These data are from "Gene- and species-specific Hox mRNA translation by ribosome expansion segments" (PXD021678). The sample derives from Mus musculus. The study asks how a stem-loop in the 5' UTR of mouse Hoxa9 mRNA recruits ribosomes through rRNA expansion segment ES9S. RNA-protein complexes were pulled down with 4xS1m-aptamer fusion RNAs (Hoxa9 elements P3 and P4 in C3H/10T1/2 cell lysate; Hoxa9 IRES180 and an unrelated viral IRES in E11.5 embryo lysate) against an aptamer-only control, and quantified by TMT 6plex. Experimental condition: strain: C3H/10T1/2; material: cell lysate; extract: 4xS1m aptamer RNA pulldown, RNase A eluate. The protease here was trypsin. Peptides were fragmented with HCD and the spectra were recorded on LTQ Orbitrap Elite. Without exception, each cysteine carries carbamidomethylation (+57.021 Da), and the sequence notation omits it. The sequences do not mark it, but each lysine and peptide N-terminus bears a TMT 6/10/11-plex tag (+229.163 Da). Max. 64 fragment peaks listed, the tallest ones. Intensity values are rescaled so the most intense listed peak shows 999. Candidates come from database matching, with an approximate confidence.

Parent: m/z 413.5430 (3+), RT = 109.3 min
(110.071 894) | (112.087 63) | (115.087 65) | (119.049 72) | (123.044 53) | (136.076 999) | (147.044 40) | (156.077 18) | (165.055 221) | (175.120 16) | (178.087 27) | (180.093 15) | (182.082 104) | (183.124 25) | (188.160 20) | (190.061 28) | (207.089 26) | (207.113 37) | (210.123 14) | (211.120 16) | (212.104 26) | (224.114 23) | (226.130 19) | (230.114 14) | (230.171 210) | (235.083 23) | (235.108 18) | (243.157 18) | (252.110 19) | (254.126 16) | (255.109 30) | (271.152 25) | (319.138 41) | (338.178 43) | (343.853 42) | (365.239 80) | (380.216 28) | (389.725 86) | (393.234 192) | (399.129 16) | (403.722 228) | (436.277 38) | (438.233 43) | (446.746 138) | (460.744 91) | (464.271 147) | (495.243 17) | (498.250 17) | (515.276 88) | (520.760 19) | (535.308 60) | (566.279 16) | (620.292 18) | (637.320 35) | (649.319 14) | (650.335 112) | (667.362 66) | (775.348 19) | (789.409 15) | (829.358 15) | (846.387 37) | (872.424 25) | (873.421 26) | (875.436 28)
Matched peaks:
182.082 y1 +Y
319.138 y2 +H
775.348 y6
846.387 y7 +A
393.234 b1 +Y
464.271 b2 +A
535.308 b3 +A
650.335 b4 +D
403.722 b5 2+ +R
460.744 b6 2+ +N
829.358 y7-NH3
789.409 b5-NH3
520.760 b7-NH3 2+
365.239 a1
436.277 a2
224.114 internal NH-CO
243.157 internal RN-CO
252.110 internal NH
271.152 internal RN
110.071 H immonium
112.087 R-NH3 immonium
136.076 Y immonium
230.171 intact tag
Assignment: YAADRNHY
Confidence: firm
Molecular formula: C52[13C]4H80N15[15N]O16; Explained intensity: 69%; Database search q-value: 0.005; Protein: Y-box-binding protein 1 (Ybx1, P62960); Measured neutral mass: 1237.607 Da; Cleavage: one end was not made by the enzyme